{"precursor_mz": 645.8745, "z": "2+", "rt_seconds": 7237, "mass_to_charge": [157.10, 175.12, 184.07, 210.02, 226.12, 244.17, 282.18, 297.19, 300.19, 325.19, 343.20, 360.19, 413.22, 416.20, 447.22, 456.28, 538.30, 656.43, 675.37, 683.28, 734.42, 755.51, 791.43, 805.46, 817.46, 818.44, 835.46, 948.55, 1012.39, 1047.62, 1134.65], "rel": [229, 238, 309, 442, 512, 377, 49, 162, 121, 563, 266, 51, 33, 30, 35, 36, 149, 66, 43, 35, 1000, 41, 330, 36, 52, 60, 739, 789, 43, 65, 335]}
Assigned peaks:
- b1, 157.10
- y1, 175.12
- b2-H2O, 226.12
- int(SVI-H2O), 282.18
- int(SVI), 300.19
- b3-H2O, 325.19
- b3, 343.20
- int(PVY), 360.19
- int(PVYS), 447.22
- b4, 456.28
- y4, 538.30
- y6, 734.42
- y7-H2O, 817.46
- y7-NH3, 818.44
- y7, 835.46
- y8, 948.55
- y9, 1047.62
- y10, 1134.65
Candidate: (carb)-ISVITPVYSIR
Reliability: strong, 90%
Matched intensity: 73%
Bond coverage: 7 of 10
Measured neutral mass: 1289.734 Da
Order taken from the database: P6-V7, Y8-I10

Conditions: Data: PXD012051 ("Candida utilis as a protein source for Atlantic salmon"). Taxonomy: Salmo salar. Experimental condition: material: blood plasma. Cleavage enzyme: trypsin. For these measurements the instrument was Q Exactive.